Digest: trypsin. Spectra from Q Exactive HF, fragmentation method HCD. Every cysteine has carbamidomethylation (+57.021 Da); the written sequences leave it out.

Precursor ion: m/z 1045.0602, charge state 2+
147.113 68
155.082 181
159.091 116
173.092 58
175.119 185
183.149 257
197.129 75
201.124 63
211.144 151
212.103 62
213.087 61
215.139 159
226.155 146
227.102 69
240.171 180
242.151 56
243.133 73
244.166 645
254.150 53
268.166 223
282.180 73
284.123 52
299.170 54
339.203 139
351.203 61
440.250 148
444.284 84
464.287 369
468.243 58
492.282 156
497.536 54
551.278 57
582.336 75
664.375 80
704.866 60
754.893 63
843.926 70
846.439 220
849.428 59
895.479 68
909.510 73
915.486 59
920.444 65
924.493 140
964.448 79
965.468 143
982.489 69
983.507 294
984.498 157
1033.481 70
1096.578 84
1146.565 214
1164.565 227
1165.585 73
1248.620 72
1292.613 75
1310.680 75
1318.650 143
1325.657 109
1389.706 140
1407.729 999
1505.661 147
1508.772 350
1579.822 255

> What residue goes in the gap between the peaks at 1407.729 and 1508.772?
Gap: 101.043 | Match: threonine (T) | Residue mass: 101.048

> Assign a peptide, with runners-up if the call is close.
EIGPIATPDVLHWTDSLPK - high

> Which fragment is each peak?
147.113,y1+
155.082,internal-GP
159.091,Imm-W
173.092,internal-AT
183.149,internal-PI-CO
201.124,internal-SL
211.144,internal-PI
213.087,internal-PD
215.139,a2+
226.155,y2-H2O+
243.133,b2+
244.166,y2+
268.166,internal-IGP
282.180,internal-PIA
339.203,internal-GPIA
444.284,y4+
492.282,b5-H2O+
664.375,b7-H2O+
754.893,y13++
846.439,y7+
895.479,y16++
915.486,y17-NH3++
983.507,y8+
1096.578,y9+
1310.680,y11+
1389.706,y12-H2O+
1407.729,y12+
1508.772,y13+
1579.822,y14+

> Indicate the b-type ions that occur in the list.
b2.

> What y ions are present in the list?
y1, y2, y4, y7, y8, y9, y11, y12, y13, y14 and y16.